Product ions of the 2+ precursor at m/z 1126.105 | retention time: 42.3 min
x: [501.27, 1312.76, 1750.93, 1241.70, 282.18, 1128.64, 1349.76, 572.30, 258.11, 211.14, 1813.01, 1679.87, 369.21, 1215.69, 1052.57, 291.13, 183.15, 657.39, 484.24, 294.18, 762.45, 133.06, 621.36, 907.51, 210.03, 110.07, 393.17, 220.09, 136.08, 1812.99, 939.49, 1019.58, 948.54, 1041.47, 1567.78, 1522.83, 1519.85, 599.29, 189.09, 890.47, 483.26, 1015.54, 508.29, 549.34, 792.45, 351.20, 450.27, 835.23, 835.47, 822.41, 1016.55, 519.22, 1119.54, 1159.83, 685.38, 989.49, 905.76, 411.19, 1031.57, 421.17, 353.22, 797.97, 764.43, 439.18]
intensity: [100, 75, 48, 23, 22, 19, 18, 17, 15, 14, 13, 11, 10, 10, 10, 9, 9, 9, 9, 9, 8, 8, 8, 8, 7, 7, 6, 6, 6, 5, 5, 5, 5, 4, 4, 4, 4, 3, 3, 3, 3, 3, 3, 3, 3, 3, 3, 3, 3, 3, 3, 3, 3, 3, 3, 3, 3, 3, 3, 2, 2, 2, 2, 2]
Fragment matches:
* 133.06 = y1 +N
* 220.09 = y2 +S
* 291.13 = y3 +A
* 501.27 = y5 +PL
* 572.30 = y6 +A
* 685.38 = y7 +L
* 1519.85 = y15
* 1813.01 = y18 +PPV
* 189.09 = b2 +TS
* 439.18 = b4 +SY
* 1750.93 = b17
* 1016.55 = b20^2 +PLA
* 483.26 = y5-H2O
* 484.24 = y5-NH3
* 258.11 = b3-H2O
* 421.17 = b4-H2O
* 183.15 = int(PL-CO)
* 211.14 = int(PL)
* 282.18 = int(LAP)
* 294.18 = int(PPV)
* 351.20 = int(PPVG)
* 353.22 = int(PVGV)
* 369.21 = int(PLAS)
* 450.27 = int(PPVGV)
* 549.34 = int(PPVGVV)
* 110.07 = imm. H
* 136.08 = imm. Y
Leading candidate: TSSYPPVGVVTLHDLLAPLASN 0.90
Cleavages seen: 9 of 21; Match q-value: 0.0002; Protein's organism: Acanthamoeba castellanii; Precursor neutral mass: 2250.195 Da

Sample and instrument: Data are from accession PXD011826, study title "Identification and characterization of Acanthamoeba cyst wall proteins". Organism(s): Acanthamoeba castellanii str. Neff. Digestion: trypsin.